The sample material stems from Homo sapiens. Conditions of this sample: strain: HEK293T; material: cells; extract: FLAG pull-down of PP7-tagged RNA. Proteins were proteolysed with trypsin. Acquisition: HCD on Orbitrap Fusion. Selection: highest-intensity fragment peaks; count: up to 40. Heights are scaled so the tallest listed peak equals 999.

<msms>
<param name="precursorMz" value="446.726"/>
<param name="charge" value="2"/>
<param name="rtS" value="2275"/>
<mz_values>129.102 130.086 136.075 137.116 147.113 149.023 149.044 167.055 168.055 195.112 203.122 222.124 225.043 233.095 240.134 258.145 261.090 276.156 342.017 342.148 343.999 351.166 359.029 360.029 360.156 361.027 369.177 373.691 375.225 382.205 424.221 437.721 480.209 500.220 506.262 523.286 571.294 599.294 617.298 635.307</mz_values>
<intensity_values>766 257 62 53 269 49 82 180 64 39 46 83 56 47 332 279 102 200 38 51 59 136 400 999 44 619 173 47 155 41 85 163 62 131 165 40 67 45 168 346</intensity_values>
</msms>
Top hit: EKEMVEK (confidence 99%)
Modifications: none | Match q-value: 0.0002 | Source protein: Arginine/serine-rich coiled-coil protein 2 (RSRC2, Q7L4I2) | Position in protein: 254-260 | Species: Homo sapiens | Neutral mass: 891.437 Da | Residues whose order the peaks leave open: none
Peaks accounted for:
* 129.102 = y1-18
* 130.086 = y1-17
* 147.113 = y1
* 240.134 = b2-18
* 258.145 = b2
* 276.156 = y2
* 342.148 = int EMV-18
* 360.156 = int EMV
* 369.177 = b3-18
* 373.691 = y6-17^2+
* 375.225 = y3
* 382.205 = y6^2+
* 437.721 = precursor-18^2+
* 500.220 = b4-18
* 506.262 = y4
* 617.298 = b5
* 635.307 = y5